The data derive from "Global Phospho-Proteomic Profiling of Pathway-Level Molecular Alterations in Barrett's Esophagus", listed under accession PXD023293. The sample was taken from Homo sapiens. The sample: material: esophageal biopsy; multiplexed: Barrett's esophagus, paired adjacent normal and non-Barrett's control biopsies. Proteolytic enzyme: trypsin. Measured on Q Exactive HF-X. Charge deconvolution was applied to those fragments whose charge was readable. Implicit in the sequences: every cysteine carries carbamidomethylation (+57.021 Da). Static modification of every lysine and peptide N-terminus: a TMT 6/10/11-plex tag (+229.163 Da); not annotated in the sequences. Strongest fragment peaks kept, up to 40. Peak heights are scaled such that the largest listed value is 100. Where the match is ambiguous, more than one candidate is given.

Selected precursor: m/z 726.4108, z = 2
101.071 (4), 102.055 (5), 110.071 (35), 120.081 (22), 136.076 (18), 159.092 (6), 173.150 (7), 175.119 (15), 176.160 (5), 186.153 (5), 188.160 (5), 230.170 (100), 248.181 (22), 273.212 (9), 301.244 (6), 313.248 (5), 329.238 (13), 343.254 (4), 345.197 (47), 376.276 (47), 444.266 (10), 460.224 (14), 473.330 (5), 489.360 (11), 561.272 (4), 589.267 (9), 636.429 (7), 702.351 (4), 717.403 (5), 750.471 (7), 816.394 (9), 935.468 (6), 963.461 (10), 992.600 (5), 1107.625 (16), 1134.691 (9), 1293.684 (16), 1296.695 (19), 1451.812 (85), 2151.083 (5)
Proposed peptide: DDLENFLK - 0.98
Modifications: only the fixed ones
Formula: C60[13C]8H108N12[15N]2O20
Theoretical neutral mass: 1450.8073 Da
Share of listed intensity explained: 63%
Backbone bonds with an ion: 6 of 7
Source protein: A disintegrin and metalloproteinase with thrombospondin motifs 17 (ADAMTS17, Q8TE56)
Organism: Homo sapiens
Neutral mass: 1450.807 Da
Order taken from the database: L3-E4
Assigned peaks:
| m/z | ion |
|---|---|
| 102.06 | imm. E |
| 120.08 | imm. F |
| 230.17 | cleaved tag |
| 345.20 | b1 |
| 376.28 | y1 |
| 460.22 | b2 |
| 489.36 | y2 |
| 636.43 | y3 |
| 702.35 | b4 |
| 717.40 | parent-H2O 2+ |
| 750.47 | y4 |
| 816.39 | b5 |
| 935.47 | a6 |
| 963.46 | b6 |
| 992.60 | y6 |
| 1107.63 | y7 |
| 1451.81 | parent |